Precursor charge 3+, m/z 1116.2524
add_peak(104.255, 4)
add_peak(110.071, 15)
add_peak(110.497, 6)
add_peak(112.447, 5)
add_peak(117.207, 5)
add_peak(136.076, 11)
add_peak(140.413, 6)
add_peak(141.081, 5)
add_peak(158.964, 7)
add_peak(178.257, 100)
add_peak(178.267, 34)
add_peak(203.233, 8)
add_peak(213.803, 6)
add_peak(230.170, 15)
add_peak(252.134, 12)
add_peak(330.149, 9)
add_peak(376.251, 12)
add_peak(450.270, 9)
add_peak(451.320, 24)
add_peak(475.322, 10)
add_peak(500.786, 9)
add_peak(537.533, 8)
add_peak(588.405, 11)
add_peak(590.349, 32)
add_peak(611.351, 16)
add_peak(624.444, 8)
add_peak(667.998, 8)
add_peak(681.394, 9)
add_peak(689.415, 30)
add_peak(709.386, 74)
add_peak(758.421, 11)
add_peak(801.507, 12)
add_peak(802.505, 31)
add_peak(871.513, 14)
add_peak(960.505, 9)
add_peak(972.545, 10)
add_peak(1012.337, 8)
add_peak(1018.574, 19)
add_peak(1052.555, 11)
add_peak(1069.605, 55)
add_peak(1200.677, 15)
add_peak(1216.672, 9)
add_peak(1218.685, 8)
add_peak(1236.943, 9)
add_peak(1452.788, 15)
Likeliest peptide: (tmtpro)-AVDVLSELSYAPMTPDHFPTLFC(cam)K(tmtpro) (secure)
PTMs: a TMTpro tag on the N-terminus, carbamidomethylation on C23 and a TMTpro tag on K24 | Molecular formula: C141[13C]14H238N30[15N]4O43S2 | Theoretical neutral mass: 3345.7275 Da | Error: +2.4 ppm | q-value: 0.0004 | Taxon: Mus musculus
Annotation:
  451.320 y1
  611.351 y2
  758.421 y3
  871.513 y4
  972.545 y5
  1069.605 y6
  1216.672 y7
  376.251 b1
  475.322 b2
  590.349 b3
  689.415 b4
  802.505 b5
  1018.574 b7
  1218.685 b9
  1452.788 b11
  1200.677 b9-18
  330.149 int PMT
  110.071 imm H
  136.076 imm Y

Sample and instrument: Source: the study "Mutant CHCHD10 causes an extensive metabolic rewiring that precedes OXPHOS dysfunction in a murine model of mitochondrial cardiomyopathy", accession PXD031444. The sample was taken from Mus musculus. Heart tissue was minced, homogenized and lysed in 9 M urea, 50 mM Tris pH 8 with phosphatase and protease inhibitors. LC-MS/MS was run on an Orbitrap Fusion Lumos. Experimental condition: material: heart. Proteolysis was carried out with trypsin. Instrument used: Orbitrap Fusion Lumos. Fragmentation used: HCD.